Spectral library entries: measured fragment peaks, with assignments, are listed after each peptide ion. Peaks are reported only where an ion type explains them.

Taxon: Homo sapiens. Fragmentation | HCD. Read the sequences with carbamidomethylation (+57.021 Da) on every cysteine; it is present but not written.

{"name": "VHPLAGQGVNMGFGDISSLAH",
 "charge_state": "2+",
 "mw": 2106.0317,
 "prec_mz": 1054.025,
 "peak_list": [[156.077,100,"y1"],[237.135,84,"b2"],[110.071,54,"immonium H"],[227.114,49,"y2"],[183.149,22,"internal-PL-28"],[209.140,19,"a2"],[1404.656,16,"y14"],[514.263,15,"y5"],[282.181,14,"internal-PLA"],[211.144,14,"internal-PL"],[1003.482,11,"y10"],[334.187,10,"b3"],[1248.565,9,"y12"],[1870.917,9,"y19"],[518.311,9,"b5"],[467.262,9,"internal-PLAGQ"],[340.197,8,"y3"],[427.229,8,"y4"],[209.103,8,"y2-18"],[946.462,8,"y9"],[377.145,8,"internal-GFGD"],[447.268,7,"b4"],[760.413,7,"b8"],[120.080,5,"immonium F"],[490.313,5,"a5"],[339.201,5,"internal-PLAG"],[1387.635,5,"y14-17"]]}
Confidence in the match: firm, 99%

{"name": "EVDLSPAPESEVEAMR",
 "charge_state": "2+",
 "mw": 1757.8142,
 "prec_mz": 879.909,
 "peak_list": [[1215.557,100,"y11"],[1047.474,43,"y9"],[1302.597,25,"y12"],[326.133,17,"b3-18"],[344.142,11,"b3"],[608.283,11,"y11(2+)"],[524.236,6,"y9(2+)"],[526.248,6,"b5-18"],[201.122,6,"a2"],[316.148,6,"a3"],[229.116,5,"b2"],[544.258,4,"b5"],[1118.505,4,"y10"],[821.388,4,"y7"],[457.220,3,"b4"],[211.106,3,"b2-18"],[377.192,2,"y3"],[175.117,2,"y1"]]}
Confidence in the match: firm, 99%